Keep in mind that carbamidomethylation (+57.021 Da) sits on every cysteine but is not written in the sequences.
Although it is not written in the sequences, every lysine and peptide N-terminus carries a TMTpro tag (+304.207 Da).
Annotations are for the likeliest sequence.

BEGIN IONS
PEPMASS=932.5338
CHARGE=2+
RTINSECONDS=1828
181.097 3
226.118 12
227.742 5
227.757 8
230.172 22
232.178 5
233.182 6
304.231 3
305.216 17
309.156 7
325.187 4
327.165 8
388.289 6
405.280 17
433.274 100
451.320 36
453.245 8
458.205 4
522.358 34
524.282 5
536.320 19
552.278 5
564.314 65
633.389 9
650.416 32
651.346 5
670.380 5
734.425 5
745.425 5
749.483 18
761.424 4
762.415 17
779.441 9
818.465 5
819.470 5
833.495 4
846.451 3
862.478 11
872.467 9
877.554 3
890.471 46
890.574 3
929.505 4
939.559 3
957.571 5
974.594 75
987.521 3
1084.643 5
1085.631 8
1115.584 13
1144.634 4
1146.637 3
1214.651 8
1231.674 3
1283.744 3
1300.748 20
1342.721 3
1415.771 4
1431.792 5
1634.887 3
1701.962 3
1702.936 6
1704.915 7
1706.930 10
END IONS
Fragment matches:
b_1: 433.274
y_6: 974.594
b_2: 564.314
b_5: 890.471
y_1: 451.320
y_2: 522.358
y_3: 650.416
y_9: 1300.748
a_2: 536.320
y_4: 749.483
b_4: 762.415
intact tag: 305.216
a_1: 405.280
b_7: 1115.584
QP internal: 226.118
a_5: 862.478
y_3-NH3: 633.389
b_5-H2O: 872.467
b_8: 1214.651
PTQ internal: 327.165
QPQV internal: 453.245
y_7-NH3: 1085.631
PTQ-H2O internal: 309.156
y_6-NH3: 957.571
PTQPQ internal: 552.278
PTQPQV internal: 651.346
y_10: 1431.792
PQVQA internal: 524.282
PQV internal: 325.187
MPTQ internal: 458.205
b_6: 987.521
b_9: 1342.721
Peptide call: QMPTQPQVQAK
Probability: 0.99
Other contenders: -
Chemical formula: C69[13C]14H140N18[15N]4O23S; Monoisotopic mass: 1863.0533 Da; Error: -0.2 ppm; Organism: Homo sapiens; Observed mass: 1863.053 Da; Termini: one end was not made by the enzyme; Residues the ladder does not order: P3-T4

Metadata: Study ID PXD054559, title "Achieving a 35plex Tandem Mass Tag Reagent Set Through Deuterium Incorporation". In terms of species, the sample is from Homo sapiens. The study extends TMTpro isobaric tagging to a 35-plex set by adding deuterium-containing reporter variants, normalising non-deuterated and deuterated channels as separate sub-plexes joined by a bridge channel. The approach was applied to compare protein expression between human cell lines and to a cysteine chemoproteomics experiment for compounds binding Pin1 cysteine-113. Recorded for this sample: material: cells. Protein cleavage by trypsin. Fragmentation was carried out by HCD.